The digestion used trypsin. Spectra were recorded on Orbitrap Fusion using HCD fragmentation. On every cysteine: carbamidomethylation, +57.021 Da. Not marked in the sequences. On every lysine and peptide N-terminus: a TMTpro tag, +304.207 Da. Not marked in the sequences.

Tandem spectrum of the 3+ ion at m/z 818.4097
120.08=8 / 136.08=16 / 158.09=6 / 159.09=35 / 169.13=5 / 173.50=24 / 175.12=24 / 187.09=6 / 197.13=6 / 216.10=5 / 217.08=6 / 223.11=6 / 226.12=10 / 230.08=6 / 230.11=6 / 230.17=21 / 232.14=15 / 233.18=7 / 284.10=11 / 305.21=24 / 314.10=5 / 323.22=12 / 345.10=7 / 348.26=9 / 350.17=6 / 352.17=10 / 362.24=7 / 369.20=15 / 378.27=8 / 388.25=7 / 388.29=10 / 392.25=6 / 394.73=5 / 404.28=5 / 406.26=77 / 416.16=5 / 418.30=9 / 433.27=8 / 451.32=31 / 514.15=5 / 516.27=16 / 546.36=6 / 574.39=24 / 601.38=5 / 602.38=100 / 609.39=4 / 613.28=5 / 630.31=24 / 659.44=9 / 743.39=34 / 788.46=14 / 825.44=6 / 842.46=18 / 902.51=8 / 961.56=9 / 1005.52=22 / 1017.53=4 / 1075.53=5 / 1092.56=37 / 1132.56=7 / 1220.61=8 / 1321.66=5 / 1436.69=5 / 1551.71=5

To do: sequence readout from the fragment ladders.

Precursor at m/z 818.4097 and 3+, hence neutral mass 2452.207 Da.

y series, reading in from the C-terminus, initial value water plus a proton (19.018):
y1 175.12: +156.10 = R
y2 232.14: +57.02 = G
y3 369.20: +137.06 = H
y4 516.27: +147.07 = F
y5 630.31: +114.04 = N
y6 743.39: +113.08 = L/I
y7 842.46: +99.07 = V
y8 1005.52: +163.06 = Y
y9 1092.56: +87.04 = S
y10 1220.61: +128.05 = Q
y11 1321.66: +101.05 = T
y12 1436.69: +115.03 = D
y13 1551.71: +115.02 = D
Mass difference, last y ion to MH+: 901.50 = a gap that this step does not resolve

From a start of one proton (1.007), the b ions read from the N-terminal end:
b1 406.26: +405.25 = T with the terminal +304.21
b3 602.38: +196.12 = tentatively P + V, order unknown
b4 788.46: +186.08 = W
b5 902.51: +114.05 = N
b6 1017.53: +115.02 = D
b7 1132.56: +115.03 = D

Result: T{196.12}WNDDTQSYVLNFHGR, incomplete where a mass is shown. Read L as L or I.

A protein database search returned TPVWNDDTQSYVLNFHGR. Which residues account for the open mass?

196.12 = PV (calculated 196.121)
Total: 2452.210 Da calculated, 2452.207 Da from the precursor.

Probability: 99%
Fragment assignments: b3 = 602.38; b1 = 406.26; y9 = 1092.56; immonium W = 159.09; y6 = 743.39; a3 = 574.39; tag ion = 305.21; y5 = 630.31; y1 = 175.12; y8 = 1005.52; y7 = 842.46; y4 = 516.27; immonium Y = 136.08; y3 = 369.20; y2 = 232.14; b4 = 788.46; y3-17 = 352.17; y10 = 1220.61; a1 = 378.27; b5 = 902.51; immonium F = 120.08; b7 = 1132.56; internal-NDD = 345.10; y1-17 = 158.09; internal-PV = 197.13; internal-ND = 230.08; internal-SYV = 350.17; y7-17 = 825.44; internal-DT = 217.08; internal-TQ = 230.11; y11 = 1321.66; internal-QS = 216.10; internal-WND = 416.16; y5-17 = 613.28; y12 = 1436.69; y9-17 = 1075.53; y13 = 1551.71; internal-PV-28 = 169.13; b6 = 1017.53